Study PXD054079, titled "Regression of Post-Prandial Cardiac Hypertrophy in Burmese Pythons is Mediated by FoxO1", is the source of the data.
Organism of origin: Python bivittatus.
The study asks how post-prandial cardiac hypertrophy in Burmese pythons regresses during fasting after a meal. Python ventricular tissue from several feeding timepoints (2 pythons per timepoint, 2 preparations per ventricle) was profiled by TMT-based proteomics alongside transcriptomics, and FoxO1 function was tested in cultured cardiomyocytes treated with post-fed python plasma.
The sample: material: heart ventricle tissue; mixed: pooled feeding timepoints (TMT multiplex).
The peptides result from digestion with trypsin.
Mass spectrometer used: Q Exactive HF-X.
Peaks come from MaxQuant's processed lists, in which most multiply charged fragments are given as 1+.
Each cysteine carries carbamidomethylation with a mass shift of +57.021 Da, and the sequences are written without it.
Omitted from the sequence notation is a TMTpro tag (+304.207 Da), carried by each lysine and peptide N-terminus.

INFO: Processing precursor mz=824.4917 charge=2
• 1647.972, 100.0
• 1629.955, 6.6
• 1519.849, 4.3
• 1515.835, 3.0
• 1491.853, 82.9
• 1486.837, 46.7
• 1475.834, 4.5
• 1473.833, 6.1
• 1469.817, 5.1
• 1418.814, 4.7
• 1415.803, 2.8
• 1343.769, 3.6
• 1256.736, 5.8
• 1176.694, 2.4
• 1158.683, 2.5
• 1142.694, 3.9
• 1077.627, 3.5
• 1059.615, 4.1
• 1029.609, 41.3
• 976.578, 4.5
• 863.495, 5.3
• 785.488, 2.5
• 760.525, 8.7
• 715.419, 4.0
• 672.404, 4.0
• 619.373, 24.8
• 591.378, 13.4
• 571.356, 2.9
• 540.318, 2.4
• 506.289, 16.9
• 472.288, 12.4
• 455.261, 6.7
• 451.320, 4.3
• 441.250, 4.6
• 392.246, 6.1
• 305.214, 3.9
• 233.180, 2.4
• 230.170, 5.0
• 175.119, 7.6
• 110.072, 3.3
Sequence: SNIPFITVPLSR, almost certain
Formula: C70[13C]7H127N17[15N]2O20 | Error: +0.5 ppm | Source protein: Delta-1-pyrroline-5-carboxylate synthase (ALDH18A1, A0A9F5IJC6) | Residues: 66-77 | Precursor neutral mass: 1646.969 Da
Annotated peaks:
• 1647.972, 100.0 = precursor
• 1629.955, 6.6 = ?
• 1519.849, 4.3 = ?
• 1515.835, 3.0 = ?
• 1491.853, 82.9 = ?
• 1486.837, 46.7 = ?
• 1475.834, 4.5 = ?
• 1473.833, 6.1 = ?
• 1469.817, 5.1 = ?
• 1418.814, 4.7 = ?
• 1415.803, 2.8 = ?
• 1343.769, 3.6 = ?
• 1256.736, 5.8 = y11
• 1176.694, 2.4 = b8
• 1158.683, 2.5 = b8-H2O
• 1142.694, 3.9 = y10
• 1077.627, 3.5 = b7
• 1059.615, 4.1 = b7-H2O
• 1029.609, 41.3 = y9
• 976.578, 4.5 = b6
• 863.495, 5.3 = b5
• 785.488, 2.5 = y7
• 760.525, 8.7 = ?
• 715.419, 4.0 = ?
• 672.404, 4.0 = y6
• 619.373, 24.8 = b3
• 591.378, 13.4 = a3
• 571.356, 2.9 = y5
• 540.318, 2.4 = ?
• 506.289, 16.9 = b2
• 472.288, 12.4 = y4
• 455.261, 6.7 = y4-NH3
• 451.320, 4.3 = ?
• 441.250, 4.6 = ?
• 392.246, 6.1 = b1
• 305.214, 3.9 = cleaved tag
• 233.180, 2.4 = ?
• 230.170, 5.0 = ?
• 175.119, 7.6 = y1
• 110.072, 3.3 = ?